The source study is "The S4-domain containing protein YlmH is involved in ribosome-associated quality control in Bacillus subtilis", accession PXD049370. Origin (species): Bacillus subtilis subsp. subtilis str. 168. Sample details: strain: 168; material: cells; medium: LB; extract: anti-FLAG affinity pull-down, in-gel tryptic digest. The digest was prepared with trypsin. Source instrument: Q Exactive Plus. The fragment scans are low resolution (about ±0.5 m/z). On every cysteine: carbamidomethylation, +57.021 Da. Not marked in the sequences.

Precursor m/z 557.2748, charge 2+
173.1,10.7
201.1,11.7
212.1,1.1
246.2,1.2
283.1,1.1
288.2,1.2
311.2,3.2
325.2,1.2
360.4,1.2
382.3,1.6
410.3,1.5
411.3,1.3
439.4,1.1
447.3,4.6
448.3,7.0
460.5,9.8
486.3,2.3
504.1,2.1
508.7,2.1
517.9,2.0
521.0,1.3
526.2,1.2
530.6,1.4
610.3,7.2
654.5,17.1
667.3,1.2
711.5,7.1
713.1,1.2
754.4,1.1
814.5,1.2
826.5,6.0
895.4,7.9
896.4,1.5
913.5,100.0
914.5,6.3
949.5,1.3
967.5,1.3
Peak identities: {"y2+": 246.2, "y4+": 447.3, "y5+": 610.3, "y6+": 711.5, "y7+": 826.5, "y8+": 913.5, "b2+": 201.1, "b6+": 667.3, "y8-H2O+": 895.4, "y8-H2O++": 448.3, "b5-H2O+": 486.3, "a2+": 173.1, "y8+ 13C": 914.5}
Top hit: TVSDTYSNVK 0.99
Elemental formula: C47H76N12O19 | Precursor mass error: +0.1 ppm | Backbone bonds with an ion: 6 of 9 | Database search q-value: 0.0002 | Protein match: Uncharacterized protein YjcM (yjcM, O31635) | Organism: Bacillus subtilis | Residues the ladder does not order: T1-V2, S7-N8, V9-K10